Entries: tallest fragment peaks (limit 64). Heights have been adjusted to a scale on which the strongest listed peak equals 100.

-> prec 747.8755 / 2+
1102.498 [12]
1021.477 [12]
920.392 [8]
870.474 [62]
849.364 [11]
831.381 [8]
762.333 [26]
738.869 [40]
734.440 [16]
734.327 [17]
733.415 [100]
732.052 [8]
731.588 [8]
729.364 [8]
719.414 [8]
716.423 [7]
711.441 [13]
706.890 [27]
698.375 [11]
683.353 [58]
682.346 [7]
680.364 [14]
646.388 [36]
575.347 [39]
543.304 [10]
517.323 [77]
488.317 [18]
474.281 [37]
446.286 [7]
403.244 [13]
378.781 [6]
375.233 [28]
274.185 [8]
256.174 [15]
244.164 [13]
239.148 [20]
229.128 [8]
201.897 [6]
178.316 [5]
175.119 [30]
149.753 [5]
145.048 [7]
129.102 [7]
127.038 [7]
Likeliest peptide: VRFAC[Trioxidation]HSASLTVR 90%
Modified residues: trioxidation on C5
Formula: C62H103N21O20S
Mass error: -3.0 ppm
Share of listed intensity explained: 59%
Residues the ladder does not order: V1-R2
Annotation:
1102.498 [12] = b10-H2O
1021.477 [12] = y9
920.392 [8] = b8
870.474 [62] = y8
849.364 [11] = b7
831.381 [8] = ?
762.333 [26] = b6
738.869 [40] = precursor-H2O²⁺
734.440 [16] = ?
734.327 [17] = ?
733.415 [100] = y7
732.052 [8] = ?
731.588 [8] = ?
729.364 [8] = ?
719.414 [8] = ?
716.423 [7] = ?
711.441 [13] = ?
706.890 [27] = ?
698.375 [11] = ?
683.353 [58] = ?
682.346 [7] = ?
680.364 [14] = ?
646.388 [36] = y6
575.347 [39] = y5
543.304 [10] = ?
517.323 [77] = ?
488.317 [18] = y4
474.281 [37] = b4
446.286 [7] = a4
403.244 [13] = b3
378.781 [6] = ?
375.233 [28] = y3
274.185 [8] = y2
256.174 [15] = b2
244.164 [13] = ?
239.148 [20] = b2-NH3
229.128 [8] = ?
201.897 [6] = ?
178.316 [5] = ?
175.119 [30] = y1
149.753 [5] = ?
145.048 [7] = ?
129.102 [7] = ?
127.038 [7] = ?

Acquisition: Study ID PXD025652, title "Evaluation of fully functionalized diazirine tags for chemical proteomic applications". The sample was prepared from Homo sapiens. Enzyme: trypsin. Acquired on Orbitrap Fusion Lumos with HCD.